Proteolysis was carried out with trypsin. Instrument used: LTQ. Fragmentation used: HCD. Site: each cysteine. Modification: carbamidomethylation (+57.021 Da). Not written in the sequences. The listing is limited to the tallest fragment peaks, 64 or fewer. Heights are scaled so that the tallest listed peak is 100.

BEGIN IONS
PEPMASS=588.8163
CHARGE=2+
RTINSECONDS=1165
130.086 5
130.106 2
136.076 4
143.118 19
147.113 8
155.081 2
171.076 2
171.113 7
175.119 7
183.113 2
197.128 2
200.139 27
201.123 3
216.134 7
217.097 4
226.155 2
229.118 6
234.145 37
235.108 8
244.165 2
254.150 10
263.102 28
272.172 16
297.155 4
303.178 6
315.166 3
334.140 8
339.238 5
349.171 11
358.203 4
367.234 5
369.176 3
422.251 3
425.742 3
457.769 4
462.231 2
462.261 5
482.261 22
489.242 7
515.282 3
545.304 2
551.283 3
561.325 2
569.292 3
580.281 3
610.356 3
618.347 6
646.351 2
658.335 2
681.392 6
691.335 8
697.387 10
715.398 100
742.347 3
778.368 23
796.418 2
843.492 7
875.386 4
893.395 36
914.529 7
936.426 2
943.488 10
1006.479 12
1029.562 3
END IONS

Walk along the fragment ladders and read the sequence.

Since the precursor at m/z 588.8163 has charge 2+, its neutral mass is 1175.618 Da.

y ladder from the C-terminus, baseline water + proton = 19.018:
y1 147.113: +128.095 = K
y2 234.145: +87.032 = S
y3 349.171: +115.026 = D
y4 462.261: +113.090 = L/I
y5 561.325: +99.064 = V
y6 618.347: +57.022 = G
y7 715.398: +97.051 = P
y8 843.492: +128.094 = K
y9 914.529: +71.037 = A
y10 1029.562: +115.033 = a mass that would fit D
Last y -> MH+ (whole peptide): 147.06 = F

Start at 1.007 (a proton) and follow the b series from the N-terminus:
b2 263.102: +262.095 = a gap consistent with D + F, or M + M
b3 334.140: +71.038 = A
b4 462.231: +128.091 = K
b ion 943.488: +481.257 = a stretch that the mass alone does not identify
Gap between the last b ion and the whole peptide (MH+, less water): 215.13 = a gap consistent with K + S

That gives F<115.033>AKPGVLDSK; these steps do not settle the rest. L stands for leucine or isoleucine, which have the same mass.

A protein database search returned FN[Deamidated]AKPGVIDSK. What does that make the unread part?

N[Deamidated] weighs 115.027, for the gap of 115.033.
The peptide's calculated mass is 1175.619 Da.

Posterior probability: 99%
Fragment matches:
y1-NH3: 130.086
y1: 147.113
int(PG): 155.081
int(AK): 200.139
int(ID-CO): 201.123
y2-H2O: 216.134
int(KP): 226.155
int(ID): 229.118
y2: 234.145
a2: 235.108
int(PGV): 254.150
b2: 263.102
int(N[Deamidated]AK): 315.166
b3: 334.140
y3: 349.171
y7^2+: 358.203
int(PGVI): 367.234
y8^2+: 422.251
y9^2+: 457.769
b4: 462.231
y4: 462.261
int(PGVID): 482.261
y10^2+: 515.282
y5: 561.325
int(PGVIDS): 569.292
y6: 618.347
y7-H2O: 697.387
y7: 715.398
y8: 843.492
y9: 914.529
b9: 943.488
y10: 1029.562